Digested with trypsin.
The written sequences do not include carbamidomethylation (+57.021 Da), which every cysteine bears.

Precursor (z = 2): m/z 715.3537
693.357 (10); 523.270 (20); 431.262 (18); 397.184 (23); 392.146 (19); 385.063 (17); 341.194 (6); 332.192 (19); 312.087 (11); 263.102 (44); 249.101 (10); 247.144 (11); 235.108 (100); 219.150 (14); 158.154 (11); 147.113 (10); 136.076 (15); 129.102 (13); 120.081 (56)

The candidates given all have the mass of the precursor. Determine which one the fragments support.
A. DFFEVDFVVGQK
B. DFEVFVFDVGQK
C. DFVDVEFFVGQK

Choice B (DFEVFVFDVGQK).

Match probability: 99%
Peaks accounted for: a2 (235.108), imm F (120.081), b2 (263.102), b3 (392.146), y3 (332.192), y4 (431.262), internal VF-CO (219.150), y1-H2O (129.102), internal VF (247.144), y6 (693.357), y1 (147.113)